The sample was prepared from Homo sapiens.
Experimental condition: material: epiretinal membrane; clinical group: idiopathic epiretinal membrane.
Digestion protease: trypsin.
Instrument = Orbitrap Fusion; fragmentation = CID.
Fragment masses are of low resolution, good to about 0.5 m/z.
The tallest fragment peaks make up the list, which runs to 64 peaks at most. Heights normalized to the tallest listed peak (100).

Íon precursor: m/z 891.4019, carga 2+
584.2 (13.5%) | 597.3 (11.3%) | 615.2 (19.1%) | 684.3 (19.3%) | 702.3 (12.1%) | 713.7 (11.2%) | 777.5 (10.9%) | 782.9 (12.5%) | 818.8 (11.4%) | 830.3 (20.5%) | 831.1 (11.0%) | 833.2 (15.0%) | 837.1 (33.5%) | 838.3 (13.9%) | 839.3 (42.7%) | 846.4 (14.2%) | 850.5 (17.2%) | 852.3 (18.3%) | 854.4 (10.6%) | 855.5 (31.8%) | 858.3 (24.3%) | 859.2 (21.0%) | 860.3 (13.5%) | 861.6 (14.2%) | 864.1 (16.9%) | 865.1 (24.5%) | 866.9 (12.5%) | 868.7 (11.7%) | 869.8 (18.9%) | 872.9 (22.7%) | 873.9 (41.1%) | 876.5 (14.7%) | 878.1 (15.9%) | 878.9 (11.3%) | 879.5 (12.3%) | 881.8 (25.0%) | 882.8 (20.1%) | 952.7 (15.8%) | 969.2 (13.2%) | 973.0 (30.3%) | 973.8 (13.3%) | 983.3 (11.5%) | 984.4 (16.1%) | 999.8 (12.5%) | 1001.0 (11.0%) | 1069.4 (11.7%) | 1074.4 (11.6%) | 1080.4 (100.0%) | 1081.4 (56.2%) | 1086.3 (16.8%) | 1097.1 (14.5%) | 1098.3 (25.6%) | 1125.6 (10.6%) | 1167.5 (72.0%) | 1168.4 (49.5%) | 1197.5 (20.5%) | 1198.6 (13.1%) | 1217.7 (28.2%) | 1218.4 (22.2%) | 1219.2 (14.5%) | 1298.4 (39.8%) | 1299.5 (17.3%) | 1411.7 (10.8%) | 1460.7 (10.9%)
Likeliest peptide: GGGQALMSPGSC(cam)LEDFR
How sure: probable
Other possibilities: -
PTMs: carbamidomethylation on C12; Calculated mass: 1780.7873 Da; Cleavages seen: 6 of 16; From protein: Collagen alpha-4(IV) chain (COL4A4, P53420); Position in protein: 1611-1627; Species: Homo sapiens; Precursor neutral mass: 1780.789 Da
Annotated peaks:
* 584.2 = y10++
* 597.3 = b7-H2O
* 615.2 = b7
* 684.3 = b8-H2O
* 702.3 = b8
* 839.3 = y6
* 983.3 = y8
* 1080.4 = y9
* 1081.4 = y9 isotope
* 1086.3 = b12-NH3
* 1167.5 = y10
* 1168.4 = y10 isotope
* 1298.4 = y11
* 1299.5 = y11 isotope
* 1411.7 = y12